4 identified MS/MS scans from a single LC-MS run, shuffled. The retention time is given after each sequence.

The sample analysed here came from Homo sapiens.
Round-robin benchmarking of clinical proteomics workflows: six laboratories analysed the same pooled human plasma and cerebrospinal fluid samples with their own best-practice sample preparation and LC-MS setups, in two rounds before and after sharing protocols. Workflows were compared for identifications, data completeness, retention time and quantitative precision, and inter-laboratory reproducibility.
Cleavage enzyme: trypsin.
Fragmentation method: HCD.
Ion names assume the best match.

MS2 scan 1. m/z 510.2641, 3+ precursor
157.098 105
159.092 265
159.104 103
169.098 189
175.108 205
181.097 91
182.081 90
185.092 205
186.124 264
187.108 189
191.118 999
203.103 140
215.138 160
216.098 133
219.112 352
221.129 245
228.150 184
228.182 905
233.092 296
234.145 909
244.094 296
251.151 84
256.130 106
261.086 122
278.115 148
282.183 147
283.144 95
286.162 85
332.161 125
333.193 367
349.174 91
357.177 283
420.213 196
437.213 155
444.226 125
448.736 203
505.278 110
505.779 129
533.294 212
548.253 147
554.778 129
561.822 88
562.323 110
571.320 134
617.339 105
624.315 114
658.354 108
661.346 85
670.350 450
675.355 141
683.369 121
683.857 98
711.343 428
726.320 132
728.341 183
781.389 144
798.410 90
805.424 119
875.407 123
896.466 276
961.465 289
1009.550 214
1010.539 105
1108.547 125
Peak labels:
| m/z | ion |
|---|---|
| 333.193 | y2+ +WK |
| 624.315 | y4+ +YQ |
| 711.343 | y5+ +S |
| 896.466 | y6+ +K(cam) |
| 448.736 | y6++ |
| 1009.550 | y7+ +L |
| 505.278 | y7++ |
| 561.822 | y8++ +L |
| 683.369 | y10++ +NE |
| 278.115 | b2+ +YN |
| 444.226 | y3-NH3+ |
| 617.339 | y9-H2O++ |
| 261.086 | b2-NH3+ |
| 357.177 | internal NEL |
| 159.092 | immonium W |
| 505.779 | y7++ M+1 |
| 562.323 | y8++ M+1 |
Best match: YNELLK(cam)SYQWK
Assignment confidence: fairly confident
Other contenders: -
RT: 48.0 min

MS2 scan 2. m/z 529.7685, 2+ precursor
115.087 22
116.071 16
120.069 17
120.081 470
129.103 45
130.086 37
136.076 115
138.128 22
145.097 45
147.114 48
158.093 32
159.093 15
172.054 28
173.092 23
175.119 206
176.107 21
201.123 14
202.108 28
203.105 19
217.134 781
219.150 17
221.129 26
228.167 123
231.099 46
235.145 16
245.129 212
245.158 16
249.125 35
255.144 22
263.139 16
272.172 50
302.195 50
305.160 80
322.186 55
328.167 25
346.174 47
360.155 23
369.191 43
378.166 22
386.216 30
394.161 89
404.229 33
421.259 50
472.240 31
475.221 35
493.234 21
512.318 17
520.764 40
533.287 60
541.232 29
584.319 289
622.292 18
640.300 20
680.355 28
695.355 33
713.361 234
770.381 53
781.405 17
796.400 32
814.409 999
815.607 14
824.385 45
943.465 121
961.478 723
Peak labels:
| m/z | ion |
|---|---|
| 175.119 | y1+ +R |
| 322.186 | y2+ +F |
| 421.259 | y3+ +V |
| 584.319 | y4+ +Y |
| 713.361 | y5+ +E |
| 814.409 | y6+ +T |
| 961.478 | y7+ +F |
| 245.129 | b2+ +PF |
| 346.174 | b3+ +T |
| 475.221 | b4+ +E |
| 158.093 | y1-NH3+ |
| 305.160 | y2-NH3+ |
| 404.229 | y3-NH3+ |
| 695.355 | y5-H2O+ |
| 796.400 | y6-H2O+ |
| 943.465 | y7-H2O+ |
| 472.240 | y7-H2O++ |
| 328.167 | b3-H2O+ |
| 217.134 | a2+ |
| 520.764 | precursor-H2O++ |
| 221.129 | internal FT-CO |
| 231.099 | internal TE |
| 235.145 | internal YV-CO |
| 249.125 | internal FT |
| 263.139 | internal YV |
| 360.155 | internal FTE-H2O |
| 378.166 | internal FTE |
| 394.161 | internal TEY |
| 541.232 | internal FTEY |
| 120.081 | immonium F |
| 136.076 | immonium Y |
Best match: PFTEYVFR
Assignment confidence: confident
Other contenders: -
RT: 52.2 min

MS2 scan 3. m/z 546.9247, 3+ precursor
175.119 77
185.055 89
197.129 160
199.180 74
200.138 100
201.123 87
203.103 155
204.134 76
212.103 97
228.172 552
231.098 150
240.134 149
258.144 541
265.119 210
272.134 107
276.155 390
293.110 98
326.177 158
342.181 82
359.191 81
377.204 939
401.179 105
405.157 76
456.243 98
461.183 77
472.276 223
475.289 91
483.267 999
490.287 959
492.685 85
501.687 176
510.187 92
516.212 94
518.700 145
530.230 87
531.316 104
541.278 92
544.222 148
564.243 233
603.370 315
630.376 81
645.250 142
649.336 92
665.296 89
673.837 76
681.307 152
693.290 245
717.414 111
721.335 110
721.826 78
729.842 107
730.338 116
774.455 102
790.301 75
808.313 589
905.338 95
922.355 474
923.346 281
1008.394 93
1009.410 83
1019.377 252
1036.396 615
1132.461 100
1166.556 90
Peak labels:
| m/z | ion |
|---|---|
| 276.155 | y2+ +EK |
| 377.204 | y3+ +T |
| 490.287 | y4+ +L |
| 603.370 | y5+ +L |
| 717.414 | y6+ +N |
| 673.837 | y11++ |
| 293.110 | b2+ +YE |
| 564.243 | b4+ +RD |
| 693.290 | b5+ +E |
| 808.313 | b6+ +D |
| 922.355 | b7+ +N |
| 1036.396 | b8+ +N |
| 518.700 | b8++ |
| 258.144 | y2-H2O+ |
| 359.191 | y3-H2O+ |
| 472.276 | y4-H2O+ |
| 729.842 | y12-NH3++ |
| 790.301 | b6-H2O+ |
| 905.338 | b7-NH3+ |
| 1019.377 | b8-NH3+ |
| 510.187 | b8-NH3++ |
| 1132.461 | b9-NH3+ |
| 265.119 | a2+ |
| 203.103 | internal TE-CO |
| 231.098 | internal TE |
| 272.134 | internal RD |
| 401.179 | internal ERD |
| 730.338 | y12-NH3++ M+1 |
Best match: YERDEDNNLLTEK
Assignment confidence: confident
Other contenders: -
RT: 36.8 min

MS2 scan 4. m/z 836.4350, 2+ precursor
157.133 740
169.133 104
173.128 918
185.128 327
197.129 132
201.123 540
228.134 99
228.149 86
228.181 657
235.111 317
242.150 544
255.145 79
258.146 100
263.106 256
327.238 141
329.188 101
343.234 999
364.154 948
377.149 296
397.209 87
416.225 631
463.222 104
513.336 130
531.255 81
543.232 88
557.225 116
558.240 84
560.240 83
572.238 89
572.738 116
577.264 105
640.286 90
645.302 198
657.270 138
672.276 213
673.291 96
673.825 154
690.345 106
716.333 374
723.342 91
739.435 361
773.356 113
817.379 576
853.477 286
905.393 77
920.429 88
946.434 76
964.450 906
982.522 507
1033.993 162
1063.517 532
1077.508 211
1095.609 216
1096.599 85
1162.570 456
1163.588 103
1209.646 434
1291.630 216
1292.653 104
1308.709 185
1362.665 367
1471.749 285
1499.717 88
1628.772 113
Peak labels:
| m/z | ion |
|---|---|
| 343.234 | y3+ +PVK |
| 513.336 | y5+ +GI |
| 739.435 | y7+ +PE |
| 853.477 | y8+ +N |
| 982.522 | y9+ +E |
| 1095.609 | y10+ +I |
| 1209.646 | y11+ +N |
| 1308.709 | y12+ +V |
| 1471.749 | y13+ +M(diox) |
| 201.123 | b2+ +TV |
| 364.154 | b3+ +M(diox) |
| 463.222 | b4+ +V |
| 577.264 | b5+ +N |
| 690.345 | b6+ +I |
| 560.240 | b5-NH3+ |
| 173.128 | a2+ |
| 377.149 | internal M(diox)VN |
| 397.209 | internal PEGI |
Best match: TVM(diox)VNIENPEGIPVK
Assignment confidence: fairly confident
Other contenders: -
RT: 52.8 min